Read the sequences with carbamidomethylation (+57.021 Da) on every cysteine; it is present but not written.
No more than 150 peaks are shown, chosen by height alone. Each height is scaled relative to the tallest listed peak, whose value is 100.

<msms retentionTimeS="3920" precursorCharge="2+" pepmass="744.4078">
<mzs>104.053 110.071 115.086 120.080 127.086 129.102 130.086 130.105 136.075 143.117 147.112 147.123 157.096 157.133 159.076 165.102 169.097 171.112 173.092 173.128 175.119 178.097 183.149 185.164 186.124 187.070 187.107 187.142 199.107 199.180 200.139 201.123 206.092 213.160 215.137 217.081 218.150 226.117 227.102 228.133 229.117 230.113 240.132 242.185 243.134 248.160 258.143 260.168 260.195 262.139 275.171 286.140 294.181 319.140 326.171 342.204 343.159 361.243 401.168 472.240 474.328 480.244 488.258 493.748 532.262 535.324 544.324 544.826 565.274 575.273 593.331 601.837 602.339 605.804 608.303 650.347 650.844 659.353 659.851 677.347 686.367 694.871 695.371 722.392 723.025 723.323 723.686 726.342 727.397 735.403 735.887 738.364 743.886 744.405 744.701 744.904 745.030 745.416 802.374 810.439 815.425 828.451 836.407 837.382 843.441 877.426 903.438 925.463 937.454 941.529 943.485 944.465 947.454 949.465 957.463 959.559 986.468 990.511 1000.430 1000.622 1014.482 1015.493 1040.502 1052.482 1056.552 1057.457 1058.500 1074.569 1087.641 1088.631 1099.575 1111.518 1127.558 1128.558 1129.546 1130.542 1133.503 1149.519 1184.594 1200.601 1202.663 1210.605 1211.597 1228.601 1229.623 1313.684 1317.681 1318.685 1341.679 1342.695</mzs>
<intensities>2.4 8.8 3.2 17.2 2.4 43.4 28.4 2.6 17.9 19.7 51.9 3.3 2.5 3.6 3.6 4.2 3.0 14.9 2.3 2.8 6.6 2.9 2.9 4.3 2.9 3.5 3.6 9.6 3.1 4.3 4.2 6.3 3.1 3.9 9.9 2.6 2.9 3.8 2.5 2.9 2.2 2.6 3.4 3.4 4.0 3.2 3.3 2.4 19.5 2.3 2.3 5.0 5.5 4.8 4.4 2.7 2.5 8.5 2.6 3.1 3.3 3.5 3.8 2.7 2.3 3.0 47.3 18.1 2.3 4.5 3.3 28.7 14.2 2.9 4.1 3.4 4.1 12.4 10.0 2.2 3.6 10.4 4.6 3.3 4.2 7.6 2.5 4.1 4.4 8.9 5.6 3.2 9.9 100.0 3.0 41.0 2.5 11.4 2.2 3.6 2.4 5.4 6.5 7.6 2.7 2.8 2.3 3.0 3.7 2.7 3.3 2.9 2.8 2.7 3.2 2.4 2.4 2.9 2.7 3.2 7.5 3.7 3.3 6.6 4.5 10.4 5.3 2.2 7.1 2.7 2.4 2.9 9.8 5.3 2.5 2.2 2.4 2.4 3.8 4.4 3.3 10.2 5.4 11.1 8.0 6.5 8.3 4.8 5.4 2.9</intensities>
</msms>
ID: VADN[Deamidated]SGAREILTIK, 0.99
Chemical formula: C63H110N18O23
Theoretical neutral mass: 1486.7991 Da
Precursor mass error: +1.3 ppm
Backbone bonds with an ion: 9 of 13
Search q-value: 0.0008
Residues whose order the peaks leave open: G6-I10
Fragment ions: 129.102 (y1-H2O+), 130.086 (y1-NH3+), 130.105 (y1-H2O+ 13C), 143.117 (a2+), 147.112 (y1+), 159.076 (internal AD-CO), 171.112 (b2+), 187.070 (internal AD), 187.142 (internal LT-CO), 215.137 (internal LT), 242.185 (y2-H2O+), 243.134 (internal EI), 258.143 (a3+), 260.195 (y2+), 286.140 (b3+), 361.243 (y3+), 401.168 (b4+), 474.328 (y4+), 535.324 (y10-H2O++), 544.324 (y10++), 544.826 (y10++ 13C), 593.331 (y11-NH3++), 601.837 (y11++), 602.339 (y11++ 13C), 605.804 (b12-H2O++), 650.347 (y12-H2O++), 650.844 (y12-NH3++), 659.353 (y12++), 659.851 (y12++ 13C), 686.367 (y13-NH3++), 694.871 (y13++), 695.371 (y13++ 13C), 735.403 (parent-H2O++), 735.887 (parent-NH3++), 744.405 (parent++), 744.904 (parent++ 13C), 1000.622 (y9+), 1014.482 (b10+), 1015.493 (b10+ 13C), 1087.641 (y10+), 1099.575 (a11+), 1127.558 (b11+), 1128.558 (b11+ 13C), 1202.663 (y11+), 1210.605 (b12-H2O+), 1228.601 (b12+), 1317.681 (y12+), 1318.685 (y12+ 13C), 1341.679 (b13+)

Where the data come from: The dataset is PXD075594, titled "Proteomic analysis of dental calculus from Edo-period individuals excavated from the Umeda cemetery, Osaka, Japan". Sample conditions: organism: Homo sapiens; material: dental calculus (archaeological). The digesting enzyme was trypsin. Fragmentation was carried out by HCD, with Q Exactive Plus as the instrument.